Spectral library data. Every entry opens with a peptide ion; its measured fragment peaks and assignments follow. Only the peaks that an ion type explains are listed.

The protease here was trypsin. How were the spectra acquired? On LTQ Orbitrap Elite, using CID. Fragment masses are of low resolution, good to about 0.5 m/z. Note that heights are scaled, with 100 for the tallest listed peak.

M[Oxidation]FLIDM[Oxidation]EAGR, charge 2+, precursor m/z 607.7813
232.14  6 (y2)
267.05  8 (a2)
295.06  23 (b2)
408.21  68 (b3)
409.34  6 (b3 13C)
432.32  7 (y4)
493.26  15 (a4)
521.19  25 (b4)
579.31  25 (y5)
598.62  48 (parent-18^2)
636.36  7 (b5)
694.27  87 (y6)
807.40  100 (y7)
808.34  9 (y7 13C)
920.49  49 (y8)
Estimated confidence: 99%

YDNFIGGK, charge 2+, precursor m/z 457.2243
251.01  17 (a2)
261.06  31 (y3)
279.00  27 (b2)
374.21  18 (y4)
393.16  7 (b3)
448.03  54 (parent-18^2)
512.25  8 (a4)
521.25  18 (y5)
523.16  6 (b4-17)
540.08  11 (b4)
618.26  7 (y6-17)
635.35  100 (y6)
636.27  10 (y6 13C)
653.21  10 (b5)
750.36  35 (y7)
Estimated confidence: 99%

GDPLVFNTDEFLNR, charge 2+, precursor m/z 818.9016
482.27  39 (b5)
483.35  9 (b5 13C)
549.51  12 (y4)
629.37  21 (b6)
684.46  12 (y11^2)
733.10  100 (y12^2)
743.57  15 (b7)
810.22  18 (parent-18^2)
894.56  18 (y7)
1008.51  29 (y8)
1009.58  13 (y8 13C)
1137.64  9 (y9-18)
1155.56  95 (y9)
1156.63  39 (y9 13C)
1254.70  14 (y10)
1255.67  11 (y10 13C)
Estimated confidence: 99%